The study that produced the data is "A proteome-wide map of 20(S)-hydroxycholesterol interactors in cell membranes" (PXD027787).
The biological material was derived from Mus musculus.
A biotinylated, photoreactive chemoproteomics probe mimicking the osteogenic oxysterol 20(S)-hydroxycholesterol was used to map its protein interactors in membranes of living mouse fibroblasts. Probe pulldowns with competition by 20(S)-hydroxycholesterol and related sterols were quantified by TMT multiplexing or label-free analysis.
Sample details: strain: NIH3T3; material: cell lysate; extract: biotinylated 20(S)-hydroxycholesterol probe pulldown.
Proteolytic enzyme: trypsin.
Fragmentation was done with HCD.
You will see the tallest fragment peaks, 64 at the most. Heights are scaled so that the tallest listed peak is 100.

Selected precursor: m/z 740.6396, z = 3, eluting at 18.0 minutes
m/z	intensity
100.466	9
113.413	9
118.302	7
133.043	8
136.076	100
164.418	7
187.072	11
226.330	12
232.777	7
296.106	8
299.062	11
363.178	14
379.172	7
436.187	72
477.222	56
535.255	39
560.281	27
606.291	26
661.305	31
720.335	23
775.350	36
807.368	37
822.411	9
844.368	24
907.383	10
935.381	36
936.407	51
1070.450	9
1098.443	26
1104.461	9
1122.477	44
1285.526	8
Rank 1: (+43.01)-YRNPSNC(+57.02)YGEESNAVC(+57.02)EK (0.90)
Elemental formula: C89H134N28O35S2
Calculated mass: 2218.9008 Da
Protein's organism: Bos taurus
Observed mass: 2218.897 Da
Order taken from the database: Y1-R2, P4-S5, G9-E10, C16-K18
Peaks accounted for:
  136.076 imm Y
  436.187 y3
  477.222 b3
  936.407 y8
  1122.477 y10
  535.255 y4
  807.368 y7
  775.350 b6
  935.381 b7
  661.305 b5
  1098.443 b8
  606.291 y5
  720.335 y6
  363.178 b2
  187.072 internal GE
  907.383 a7
  1104.461 y10-H2O
  1070.450 a8
  1285.526 y11
  133.043 imm C(cam)
  379.172 b6-H2O^2